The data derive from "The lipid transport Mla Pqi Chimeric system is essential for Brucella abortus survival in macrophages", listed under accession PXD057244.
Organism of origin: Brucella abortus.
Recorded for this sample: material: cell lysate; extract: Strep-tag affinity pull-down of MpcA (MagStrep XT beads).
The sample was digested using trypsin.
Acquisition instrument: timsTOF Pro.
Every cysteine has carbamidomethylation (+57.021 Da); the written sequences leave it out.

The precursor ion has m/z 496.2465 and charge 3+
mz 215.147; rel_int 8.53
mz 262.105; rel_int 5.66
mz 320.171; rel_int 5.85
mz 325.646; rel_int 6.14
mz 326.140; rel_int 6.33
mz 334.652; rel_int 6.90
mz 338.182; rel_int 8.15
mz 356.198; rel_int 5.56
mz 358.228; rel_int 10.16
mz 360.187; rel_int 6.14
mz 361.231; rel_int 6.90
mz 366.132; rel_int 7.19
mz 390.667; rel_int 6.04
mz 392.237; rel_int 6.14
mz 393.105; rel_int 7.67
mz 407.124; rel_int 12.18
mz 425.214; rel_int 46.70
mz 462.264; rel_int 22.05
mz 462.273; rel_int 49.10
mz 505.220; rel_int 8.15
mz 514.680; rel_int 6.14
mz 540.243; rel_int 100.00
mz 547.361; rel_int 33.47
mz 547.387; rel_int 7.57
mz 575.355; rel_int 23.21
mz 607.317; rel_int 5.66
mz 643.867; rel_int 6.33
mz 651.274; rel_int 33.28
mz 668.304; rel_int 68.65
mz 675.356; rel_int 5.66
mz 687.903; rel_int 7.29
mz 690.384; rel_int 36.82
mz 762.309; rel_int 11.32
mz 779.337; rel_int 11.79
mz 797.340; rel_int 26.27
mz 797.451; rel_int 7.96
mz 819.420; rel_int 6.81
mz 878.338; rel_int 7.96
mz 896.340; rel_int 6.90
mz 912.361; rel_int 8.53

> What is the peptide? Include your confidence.
KYVAIDEQDSYR
Reliability: 0.99

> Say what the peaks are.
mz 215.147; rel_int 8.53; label ?
mz 262.105; rel_int 5.66; label ?
mz 320.171; rel_int 5.85; label y2-H2O
mz 325.646; rel_int 6.14; label y5-H2O(2+)
mz 326.140; rel_int 6.33; label y5-NH3(2+)
mz 334.652; rel_int 6.90; label y5(2+)
mz 338.182; rel_int 8.15; label y2
mz 356.198; rel_int 5.56; label ?
mz 358.228; rel_int 10.16; label ?
mz 360.187; rel_int 6.14; label ?
mz 361.231; rel_int 6.90; label ?
mz 366.132; rel_int 7.19; label internal-DSY
mz 390.667; rel_int 6.04; label y6-NH3(2+)
mz 392.237; rel_int 6.14; label ?
mz 393.105; rel_int 7.67; label ?
mz 407.124; rel_int 12.18; label ?
mz 425.214; rel_int 46.70; label y3
mz 462.264; rel_int 22.05; label ?
mz 462.273; rel_int 49.10; label b4
mz 505.220; rel_int 8.15; label ?
mz 514.680; rel_int 6.14; label ?
mz 540.243; rel_int 100.00; label y4
mz 547.361; rel_int 33.47; label a5
mz 547.387; rel_int 7.57; label ?
mz 575.355; rel_int 23.21; label b5
mz 607.317; rel_int 5.66; label ?
mz 643.867; rel_int 6.33; label ?
mz 651.274; rel_int 33.28; label y5-NH3
mz 668.304; rel_int 68.65; label y5
mz 675.356; rel_int 5.66; label ?
mz 687.903; rel_int 7.29; label ?
mz 690.384; rel_int 36.82; label b6
mz 762.309; rel_int 11.32; label ?
mz 779.337; rel_int 11.79; label y6-H2O
mz 797.340; rel_int 26.27; label y6
mz 797.451; rel_int 7.96; label ?
mz 819.420; rel_int 6.81; label b7
mz 878.338; rel_int 7.96; label ?
mz 896.340; rel_int 6.90; label ?
mz 912.361; rel_int 8.53; label y7